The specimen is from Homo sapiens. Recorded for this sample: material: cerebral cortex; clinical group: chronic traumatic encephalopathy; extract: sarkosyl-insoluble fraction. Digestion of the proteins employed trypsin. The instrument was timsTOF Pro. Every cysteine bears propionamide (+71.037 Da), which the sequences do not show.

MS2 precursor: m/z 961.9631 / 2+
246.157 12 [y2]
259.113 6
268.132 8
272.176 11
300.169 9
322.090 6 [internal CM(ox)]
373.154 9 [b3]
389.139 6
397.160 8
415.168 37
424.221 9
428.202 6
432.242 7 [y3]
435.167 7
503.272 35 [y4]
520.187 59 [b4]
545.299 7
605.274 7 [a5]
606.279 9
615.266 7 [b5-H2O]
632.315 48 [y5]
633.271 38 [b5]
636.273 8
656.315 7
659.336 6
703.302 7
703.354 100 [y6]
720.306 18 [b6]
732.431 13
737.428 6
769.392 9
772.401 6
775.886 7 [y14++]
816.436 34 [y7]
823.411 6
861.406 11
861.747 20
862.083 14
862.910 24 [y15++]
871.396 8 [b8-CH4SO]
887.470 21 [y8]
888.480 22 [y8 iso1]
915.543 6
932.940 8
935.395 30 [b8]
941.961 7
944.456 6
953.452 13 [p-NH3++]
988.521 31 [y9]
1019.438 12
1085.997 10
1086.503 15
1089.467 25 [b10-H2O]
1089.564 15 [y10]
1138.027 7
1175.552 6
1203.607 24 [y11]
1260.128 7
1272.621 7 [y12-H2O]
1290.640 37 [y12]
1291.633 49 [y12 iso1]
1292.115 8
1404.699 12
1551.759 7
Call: (fo)-AVCM(ox)LSNTTAIAEAWAR
Probability: 85%
Could also be: nothing close
Theoretical neutral mass: 1921.9026 Da
Precursor error: +4.7 ppm
Share of listed intensity explained: 67%
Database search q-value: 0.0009
Residues whose order the peaks leave open: A1-V2, A16-R17